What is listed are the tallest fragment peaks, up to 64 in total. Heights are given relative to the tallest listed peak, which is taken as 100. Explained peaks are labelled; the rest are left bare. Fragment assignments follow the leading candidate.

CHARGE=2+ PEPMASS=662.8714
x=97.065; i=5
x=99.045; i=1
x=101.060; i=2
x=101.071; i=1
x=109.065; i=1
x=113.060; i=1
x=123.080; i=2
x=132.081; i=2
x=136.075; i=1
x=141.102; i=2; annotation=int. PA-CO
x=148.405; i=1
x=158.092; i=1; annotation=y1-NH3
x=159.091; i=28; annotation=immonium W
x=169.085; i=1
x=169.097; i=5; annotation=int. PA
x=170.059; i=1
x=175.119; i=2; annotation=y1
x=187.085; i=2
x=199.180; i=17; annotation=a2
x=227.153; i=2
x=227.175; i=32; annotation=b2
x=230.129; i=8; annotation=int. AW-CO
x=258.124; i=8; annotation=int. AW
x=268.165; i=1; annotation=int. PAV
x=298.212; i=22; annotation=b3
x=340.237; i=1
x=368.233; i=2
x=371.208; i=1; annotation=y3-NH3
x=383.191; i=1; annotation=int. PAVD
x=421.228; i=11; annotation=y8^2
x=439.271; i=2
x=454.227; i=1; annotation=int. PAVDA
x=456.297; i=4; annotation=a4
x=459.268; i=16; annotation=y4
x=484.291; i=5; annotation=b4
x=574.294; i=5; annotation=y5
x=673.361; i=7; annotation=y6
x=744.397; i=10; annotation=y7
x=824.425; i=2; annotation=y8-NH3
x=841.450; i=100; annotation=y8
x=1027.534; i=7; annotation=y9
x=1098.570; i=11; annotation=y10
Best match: LLAWPAVDAVNR
Conf.: 0.99
Could also be: -
Modified residues: none; Elemental formula: C61H97N17O16; Mass error: -1.3 ppm; Protein: Uncharacterized protein (CHLRE_03g204500v5, A0A2K3DZ68); Position in protein: 736-747

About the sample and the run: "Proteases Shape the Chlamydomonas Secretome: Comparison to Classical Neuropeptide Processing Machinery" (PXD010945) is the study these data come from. The material is from Chlamydomonas reinhardtii. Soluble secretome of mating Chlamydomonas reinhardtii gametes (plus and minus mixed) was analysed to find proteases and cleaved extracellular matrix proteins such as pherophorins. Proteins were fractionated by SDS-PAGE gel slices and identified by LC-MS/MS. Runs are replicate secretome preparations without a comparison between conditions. Proteins were cut into peptides with trypsin. The instrument was Orbitrap Fusion.